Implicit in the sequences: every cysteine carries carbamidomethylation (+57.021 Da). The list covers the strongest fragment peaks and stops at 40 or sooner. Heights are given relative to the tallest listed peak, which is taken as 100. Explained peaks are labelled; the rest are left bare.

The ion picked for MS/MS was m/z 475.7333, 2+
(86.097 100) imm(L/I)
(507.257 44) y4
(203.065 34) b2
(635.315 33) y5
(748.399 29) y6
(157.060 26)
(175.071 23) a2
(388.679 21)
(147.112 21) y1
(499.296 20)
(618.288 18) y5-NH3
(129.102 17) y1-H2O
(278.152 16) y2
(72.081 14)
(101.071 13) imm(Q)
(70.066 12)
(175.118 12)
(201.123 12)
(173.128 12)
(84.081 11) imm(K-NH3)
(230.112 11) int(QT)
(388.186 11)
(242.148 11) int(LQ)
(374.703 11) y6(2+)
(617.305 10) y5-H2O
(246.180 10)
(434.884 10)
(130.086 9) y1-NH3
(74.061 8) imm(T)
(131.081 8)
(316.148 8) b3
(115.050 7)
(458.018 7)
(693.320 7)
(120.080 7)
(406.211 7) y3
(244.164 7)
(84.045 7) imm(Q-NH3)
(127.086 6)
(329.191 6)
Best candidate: SDLQTQMK
Match confidence: 0.99
PTMs: none | Molecular formula: C38H67N11O15S | Precursor mass error: -1.9 ppm | Bond coverage: 6 of 7 | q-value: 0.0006

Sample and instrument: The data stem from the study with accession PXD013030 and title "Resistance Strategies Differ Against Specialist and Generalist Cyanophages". Sample details: organism: Synechococcus; treatment: cyanophage infection. The peptides come from proteins digested with trypsin. Mass spectrometer: Q Exactive. Fragmentation method: HCD.